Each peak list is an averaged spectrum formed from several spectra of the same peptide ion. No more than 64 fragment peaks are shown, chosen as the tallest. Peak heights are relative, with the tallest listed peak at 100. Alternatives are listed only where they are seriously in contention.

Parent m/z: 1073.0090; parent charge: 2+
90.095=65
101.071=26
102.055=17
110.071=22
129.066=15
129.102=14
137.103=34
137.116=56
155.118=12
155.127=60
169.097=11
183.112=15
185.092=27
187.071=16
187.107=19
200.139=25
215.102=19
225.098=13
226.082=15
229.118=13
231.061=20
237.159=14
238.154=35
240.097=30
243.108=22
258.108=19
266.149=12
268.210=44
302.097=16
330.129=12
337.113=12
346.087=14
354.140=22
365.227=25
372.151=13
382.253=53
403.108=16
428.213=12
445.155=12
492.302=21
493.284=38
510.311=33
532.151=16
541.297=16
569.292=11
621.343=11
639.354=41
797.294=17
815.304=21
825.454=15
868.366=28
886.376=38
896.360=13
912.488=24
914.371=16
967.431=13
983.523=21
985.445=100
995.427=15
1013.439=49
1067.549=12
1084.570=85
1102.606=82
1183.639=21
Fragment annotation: y1 = 155.127, y2 = 268.210, y3 = 382.253, y4 = 510.311, y5 = 639.354, y7 = 825.454, y8 = 912.488, y9 = 983.523, y10 = 1084.570, y11 = 1183.639, b2 = 215.102, b3 = 330.129, b4 = 445.155, y1-H2O = 137.116, y3-NH3 = 365.227, y4-H2O = 492.302, y4-NH3 = 493.284, y5-H2O = 621.343, y10-NH3 = 1067.549, a2 = 187.107, DGE internal = 302.097, DDD internal = 346.087, EQN-H2O internal = 354.140, EQN internal = 372.151, DDDG internal = 403.108, Q immonium = 101.071, E immonium = 102.055
Ranking:
1. VDDDGETMVVTASSVEQNLK[Label:13C(6)15N(2)] - 99%
Modifications: a heavy SILAC label on K20 | Calculated mass: 2144.0034 Da | Matched intensity: 45% | Protein: Colicin I receptor (cirA, P17315) | Residues: 26-45 | Order not fixed by the main ion series: V1-D2, G5-V9, S14-V15

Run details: Sampled organism(s): Escherichia coli. Fragmentation method: HCD.